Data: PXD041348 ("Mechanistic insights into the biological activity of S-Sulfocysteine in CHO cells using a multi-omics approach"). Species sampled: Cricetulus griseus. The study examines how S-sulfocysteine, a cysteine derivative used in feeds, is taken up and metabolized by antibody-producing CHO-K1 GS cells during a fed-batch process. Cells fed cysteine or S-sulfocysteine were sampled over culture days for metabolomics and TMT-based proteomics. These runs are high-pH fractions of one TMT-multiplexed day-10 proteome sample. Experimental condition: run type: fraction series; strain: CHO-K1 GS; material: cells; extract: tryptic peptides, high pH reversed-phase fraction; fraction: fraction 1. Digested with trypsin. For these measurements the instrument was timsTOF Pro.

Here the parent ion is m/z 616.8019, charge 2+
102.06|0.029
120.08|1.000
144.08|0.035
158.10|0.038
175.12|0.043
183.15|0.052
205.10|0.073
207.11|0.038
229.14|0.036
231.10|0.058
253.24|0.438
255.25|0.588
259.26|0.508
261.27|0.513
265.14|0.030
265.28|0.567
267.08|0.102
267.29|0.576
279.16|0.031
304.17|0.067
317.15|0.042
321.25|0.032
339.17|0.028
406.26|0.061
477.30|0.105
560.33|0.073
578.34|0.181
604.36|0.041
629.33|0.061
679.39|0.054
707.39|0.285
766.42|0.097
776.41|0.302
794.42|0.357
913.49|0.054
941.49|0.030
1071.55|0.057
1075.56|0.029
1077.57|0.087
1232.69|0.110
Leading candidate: (tmtpro)-TATESFASD (prob. 99%)
Modifications: a TMTpro tag on the N-terminus
Error: -0.0 ppm
Explained intensity: 38%
Neutral mass: 1231.589 Da
Cleavage: one end was not made by the enzyme
Residues the ladder does not order: A7-D9
Assignments: 406.26 -> b(1), 477.30 -> b(2), 578.34 -> b(3), 707.39 -> b(4), 794.42 -> b(5), 941.49 -> b(6), 560.33 -> b(3)-H2O, 776.41 -> b(5)-H2O, 679.39 -> a(4), 766.42 -> a(5), 913.49 -> a(6), 102.06 -> imm E, 120.08 -> imm F